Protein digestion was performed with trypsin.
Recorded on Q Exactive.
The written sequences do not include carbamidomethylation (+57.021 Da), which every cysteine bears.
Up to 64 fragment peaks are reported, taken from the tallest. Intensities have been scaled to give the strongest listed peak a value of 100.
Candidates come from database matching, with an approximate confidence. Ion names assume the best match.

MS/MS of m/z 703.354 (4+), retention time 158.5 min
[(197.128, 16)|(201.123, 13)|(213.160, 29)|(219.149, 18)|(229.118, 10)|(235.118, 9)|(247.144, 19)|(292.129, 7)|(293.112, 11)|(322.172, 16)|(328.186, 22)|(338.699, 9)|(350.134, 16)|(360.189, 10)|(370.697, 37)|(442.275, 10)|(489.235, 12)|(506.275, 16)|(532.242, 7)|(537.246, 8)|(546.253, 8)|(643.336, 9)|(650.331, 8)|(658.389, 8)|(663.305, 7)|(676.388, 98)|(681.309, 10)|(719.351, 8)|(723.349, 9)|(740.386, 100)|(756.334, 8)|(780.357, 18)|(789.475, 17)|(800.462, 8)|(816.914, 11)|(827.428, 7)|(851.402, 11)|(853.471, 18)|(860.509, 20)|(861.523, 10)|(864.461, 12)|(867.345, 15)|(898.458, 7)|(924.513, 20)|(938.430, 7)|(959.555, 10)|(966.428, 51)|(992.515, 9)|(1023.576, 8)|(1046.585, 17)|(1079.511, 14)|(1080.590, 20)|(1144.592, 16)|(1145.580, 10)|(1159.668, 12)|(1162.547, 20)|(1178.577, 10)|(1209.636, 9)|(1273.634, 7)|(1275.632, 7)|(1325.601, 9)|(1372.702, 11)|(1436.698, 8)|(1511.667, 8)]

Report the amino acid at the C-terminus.
It is arginine (R).

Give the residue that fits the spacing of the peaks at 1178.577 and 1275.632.
A difference of 97.055 is observed; it matches proline (P), residue mass 97.053.

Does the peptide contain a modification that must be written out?
Yes. Modification list: oxidation on M25.

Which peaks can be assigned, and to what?
506.275 (y4), 643.336 (y5 +H), 322.172 (y5++), 740.386 (y6 +P), 370.697 (y6++), 853.471 (y7 +L), 924.513 (y8 +A), 1144.592 (y10 +GY), 1273.634 (y11 +E), 1436.698 (y12 +Y), 816.914 (y14++ +PV), 213.160 (b2 +VL), 328.186 (b3 +D), 1079.511 (b11), 1178.577 (b12 +V), 1275.632 (b13 +P), 442.275 (y4-CH4SO), 676.388 (y6-CH4SO), 338.699 (y6-CH4SO++), 789.475 (y7-CH4SO), 860.509 (y8-CH4SO), 1023.576 (y9-CH4SO), 1080.590 (y10-CH4SO), 1209.636 (y11-CH4SO), 1372.702 (y12-CH4SO), 292.129 (int(GYA)), 350.134 (int(YEG)), 360.189 (int(PVY)), 489.235 (int(PVYE)), 546.253 (int(PVYEG))

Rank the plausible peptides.
- VLDAGDGVTHNVPVYEGYALPHAIM[+15.9949]R: near certain, 99%

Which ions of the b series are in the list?
b2, b3, b11, b12 and b13.

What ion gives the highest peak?
That peak, m/z 740.386, is y6: the last 6 residues (PHAIMR), charge 1+.

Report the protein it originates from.
Actin alpha cardiac muscle 1a (actc1a, F1RCB6), residues 154 to 179 (not unique: other genes encoding it, 2).

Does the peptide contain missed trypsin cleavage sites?
None were missed.